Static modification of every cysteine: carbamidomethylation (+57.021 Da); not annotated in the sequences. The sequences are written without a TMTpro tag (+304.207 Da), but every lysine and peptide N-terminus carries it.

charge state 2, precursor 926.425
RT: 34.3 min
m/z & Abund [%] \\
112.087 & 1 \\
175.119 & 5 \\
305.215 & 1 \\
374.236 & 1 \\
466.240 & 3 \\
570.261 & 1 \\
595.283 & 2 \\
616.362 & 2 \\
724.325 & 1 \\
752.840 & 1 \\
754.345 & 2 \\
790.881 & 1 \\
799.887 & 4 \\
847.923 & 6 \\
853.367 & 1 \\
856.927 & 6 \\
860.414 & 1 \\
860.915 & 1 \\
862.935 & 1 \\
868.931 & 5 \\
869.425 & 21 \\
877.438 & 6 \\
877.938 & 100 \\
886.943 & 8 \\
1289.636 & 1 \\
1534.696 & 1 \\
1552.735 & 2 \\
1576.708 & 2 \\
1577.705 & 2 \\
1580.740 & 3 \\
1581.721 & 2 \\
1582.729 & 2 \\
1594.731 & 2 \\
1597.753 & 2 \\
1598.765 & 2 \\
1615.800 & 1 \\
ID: S(+79.97)IEEREEEYQR
Probability: 0.90
Other candidates: none
Chemical formula: C68[13C]7H120N19[15N]2O31P
Peak annotations:
* 175.119 = y1
* 466.240 = y3
* 595.283 = y4
* 724.325 = y5
* 853.367 = y6
* 616.362 = b3-H3PO4
* 877.438 = precursor-H3PO4++
* 112.087 = immonium R-NH3
* 305.215 = whole tag

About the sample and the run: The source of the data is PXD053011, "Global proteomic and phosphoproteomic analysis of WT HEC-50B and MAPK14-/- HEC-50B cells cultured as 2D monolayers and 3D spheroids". Organism(s): Homo sapiens. Cleaved with trypsin. Run on Orbitrap Exploris 480, fragmented with HCD.